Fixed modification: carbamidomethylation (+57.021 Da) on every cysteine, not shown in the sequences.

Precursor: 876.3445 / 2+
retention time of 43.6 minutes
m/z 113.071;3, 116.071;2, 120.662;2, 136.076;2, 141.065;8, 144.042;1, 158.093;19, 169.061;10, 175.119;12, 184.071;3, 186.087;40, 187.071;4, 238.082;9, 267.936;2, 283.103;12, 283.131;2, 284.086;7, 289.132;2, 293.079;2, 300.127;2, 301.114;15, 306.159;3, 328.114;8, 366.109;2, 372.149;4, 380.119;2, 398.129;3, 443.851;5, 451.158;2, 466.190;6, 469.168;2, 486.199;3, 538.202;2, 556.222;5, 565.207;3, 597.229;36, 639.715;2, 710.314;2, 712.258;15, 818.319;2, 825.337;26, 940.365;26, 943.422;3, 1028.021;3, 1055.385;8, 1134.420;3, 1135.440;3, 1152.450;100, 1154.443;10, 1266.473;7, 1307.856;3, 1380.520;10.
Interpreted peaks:
mz,ion
175.119,y1 +R
306.159,y2 +M
466.190,y3 +C
597.229,y4 +M
712.258,y5 +D
825.337,y6 +L
940.365,y7 +D
1055.385,y8 +D
1152.450,y9 +P
1266.473,y10 +N
1380.520,y11 +N
186.087,b2 +NA
301.114,b3 +D
372.149,b4 +A
486.199,b5 +N
289.132,y2-NH3
1134.420,y9-H2O
169.061,b2-NH3
283.103,b3-H2O
284.086,b3-NH3
469.168,b5-NH3
158.093,a2
187.071,int(AD)
300.127,int(ANN)
328.114,int(PDD)
556.222,int(PDDLD)
Proposed sequence: NADANNPDDLDMCMR - 0.99
Mods: only the fixed ones
Chemical formula: C66H106N22O28S3
Mass error: +2.0 ppm
Share of listed intensity explained: 82%
Backbone bonds with an ion: 13 of 14
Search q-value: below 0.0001
Observed mass: 1750.674 Da

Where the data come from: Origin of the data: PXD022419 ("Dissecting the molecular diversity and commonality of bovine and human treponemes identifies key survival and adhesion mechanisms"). Comparative genomics of bovine digital dermatitis treponemes, human treponemes and a bovine gastrointestinal treponeme, supported by shotgun proteomics of the sequenced strains grown in routine culture. Proteomes were used to confirm expression of genes unique to bovine strains, such as the phosphate utilisation cluster and the mannuronic acid sugar pathway. Sample details: material: cell pellet. Protease for the digest: trypsin. The data come from Q Exactive.